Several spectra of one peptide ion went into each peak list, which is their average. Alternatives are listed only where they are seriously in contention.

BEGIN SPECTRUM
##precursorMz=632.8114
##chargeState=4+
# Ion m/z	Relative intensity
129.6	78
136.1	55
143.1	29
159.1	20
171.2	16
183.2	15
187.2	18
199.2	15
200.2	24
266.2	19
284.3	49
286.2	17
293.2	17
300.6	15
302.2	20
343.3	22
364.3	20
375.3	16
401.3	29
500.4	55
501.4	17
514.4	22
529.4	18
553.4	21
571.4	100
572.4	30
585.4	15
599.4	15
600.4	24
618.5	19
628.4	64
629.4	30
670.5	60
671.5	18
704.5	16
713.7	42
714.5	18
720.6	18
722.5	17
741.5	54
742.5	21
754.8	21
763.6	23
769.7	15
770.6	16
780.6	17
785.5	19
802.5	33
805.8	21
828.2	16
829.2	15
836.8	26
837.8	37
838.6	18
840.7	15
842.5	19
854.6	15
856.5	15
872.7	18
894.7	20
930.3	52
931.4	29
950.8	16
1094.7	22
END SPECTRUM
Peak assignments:
y2 +HK: 284.3
y4 +SE: 500.4
y5 +A: 571.4
y5(2+): 286.2
y6 +V: 670.5
y7 +D: 785.5
y8 +A: 856.5
y14(2+): 780.6
y16(2+) +LD: 894.7
b3 +KVD: 343.3
b4 +W: 529.4
b5 +V: 628.4
b6 +L: 741.5
b7 +L: 854.6
b13(2+): 763.6
b15(2+) +M[+15.9949]A: 872.7
b16(2+) +D: 930.3
y2-H2O: 266.2
a2: 200.2
a5: 600.4
imm W: 159.1
y4 iso1: 501.4
y5 iso1: 572.4
b5 iso1: 629.4
y6 iso1: 671.5
b6 iso1: 742.5
Interpretation: KVDWVLLDNFHASM[+15.9949]ADVASEHK - 0.99
Modifications: oxidation on M14
Molecular formula: C112H170N30O35S
Theoretical neutral mass: 2527.2166 Da
Matched intensity: 49%
Bond coverage: 13 of 21
Order not shown by the fragments: K1-D3, N9-S13, S19-E20, H21-K22

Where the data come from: The material is from Zea mays. Which fragmentation method? HCD. Fragment masses are of low resolution, good to about 0.5 m/z.